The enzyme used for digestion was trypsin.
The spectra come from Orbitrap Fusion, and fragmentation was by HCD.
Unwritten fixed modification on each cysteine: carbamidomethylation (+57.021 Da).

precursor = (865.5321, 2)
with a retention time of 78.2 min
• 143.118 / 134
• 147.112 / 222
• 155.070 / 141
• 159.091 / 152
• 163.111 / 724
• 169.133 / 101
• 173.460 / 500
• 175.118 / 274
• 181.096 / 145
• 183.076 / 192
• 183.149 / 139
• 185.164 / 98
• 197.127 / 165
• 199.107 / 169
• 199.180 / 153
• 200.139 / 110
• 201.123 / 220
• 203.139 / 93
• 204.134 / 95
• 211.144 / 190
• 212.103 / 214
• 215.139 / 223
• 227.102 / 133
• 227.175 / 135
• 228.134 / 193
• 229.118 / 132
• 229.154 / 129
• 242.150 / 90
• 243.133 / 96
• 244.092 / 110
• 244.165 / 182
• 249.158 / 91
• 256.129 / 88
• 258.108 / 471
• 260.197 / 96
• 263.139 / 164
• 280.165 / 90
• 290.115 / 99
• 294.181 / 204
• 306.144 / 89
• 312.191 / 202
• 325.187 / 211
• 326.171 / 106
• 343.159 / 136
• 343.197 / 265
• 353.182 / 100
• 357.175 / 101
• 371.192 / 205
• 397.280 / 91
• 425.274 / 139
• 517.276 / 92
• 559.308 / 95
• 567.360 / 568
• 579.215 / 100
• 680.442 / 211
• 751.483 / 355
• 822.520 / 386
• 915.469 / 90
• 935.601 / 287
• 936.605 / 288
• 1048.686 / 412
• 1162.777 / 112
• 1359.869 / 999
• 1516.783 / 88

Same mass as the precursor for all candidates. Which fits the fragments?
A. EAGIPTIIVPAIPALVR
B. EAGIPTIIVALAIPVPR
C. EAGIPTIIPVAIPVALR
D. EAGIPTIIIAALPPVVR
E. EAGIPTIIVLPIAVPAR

D

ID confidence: 99%
Ions assigned: 175.118 y1, 183.076 b2-H2O, 242.150 AGI internal, 258.108 b3, 294.181 PPV internal, 312.191 IPT internal, 343.197 a4, 353.182 b4-H2O, 371.192 b4, 425.274 IPTI internal, 567.360 y5, 680.442 y6, 751.483 y7, 822.520 y8, 935.601 y9, 936.605 y9 isotope, 1048.686 y10, 1359.869 y13